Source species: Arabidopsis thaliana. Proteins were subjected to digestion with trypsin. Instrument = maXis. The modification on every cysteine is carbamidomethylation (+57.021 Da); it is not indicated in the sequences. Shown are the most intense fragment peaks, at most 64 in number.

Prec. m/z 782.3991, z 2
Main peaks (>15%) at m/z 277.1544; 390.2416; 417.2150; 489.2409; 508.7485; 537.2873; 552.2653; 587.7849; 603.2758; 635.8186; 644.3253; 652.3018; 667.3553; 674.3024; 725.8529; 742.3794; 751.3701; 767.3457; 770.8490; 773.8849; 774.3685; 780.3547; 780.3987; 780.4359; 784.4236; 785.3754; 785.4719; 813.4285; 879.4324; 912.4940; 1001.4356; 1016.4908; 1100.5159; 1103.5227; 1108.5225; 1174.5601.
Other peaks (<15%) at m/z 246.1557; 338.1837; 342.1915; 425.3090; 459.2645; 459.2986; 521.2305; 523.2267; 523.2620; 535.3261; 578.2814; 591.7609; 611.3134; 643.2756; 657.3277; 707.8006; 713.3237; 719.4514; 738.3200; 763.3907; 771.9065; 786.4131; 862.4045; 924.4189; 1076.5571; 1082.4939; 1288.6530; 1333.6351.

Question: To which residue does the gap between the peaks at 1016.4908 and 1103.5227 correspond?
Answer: The residue matching the gap of 87.0319 is serine (S), residue mass 87.0320.

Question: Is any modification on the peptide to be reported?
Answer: None.

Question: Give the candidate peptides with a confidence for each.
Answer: LYLASHQVYGGEAR, 99%

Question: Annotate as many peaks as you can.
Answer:
y6 652.30
y8 879.43
y10 1103.52
y12++ 644.33
y7 751.37
y9 1016.49
y5 489.24
b2 277.15
b7 813.43
y13++ 725.85
b8 912.49
y9++ 508.75
p-NH3++ 773.88
y11 1174.56
y12-NH3++ 635.82
b3 390.24
b6-H2O 667.36
y11++ 587.78
y10++ 552.27
y8-NH3 862.40
y2 246.16

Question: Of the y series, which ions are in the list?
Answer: y2, y5, y6, y7, y8, y9, y10, y11, y12 and y13.

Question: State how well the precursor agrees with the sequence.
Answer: The deviation from the calculated m/z of 782.3993 is -0.3 ppm.

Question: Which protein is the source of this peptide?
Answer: O-fucosyltransferase 31 (OFUT31, Q7Y030), residues 377 to 390; the same sequence is also encoded elsewhere (other genes: 3).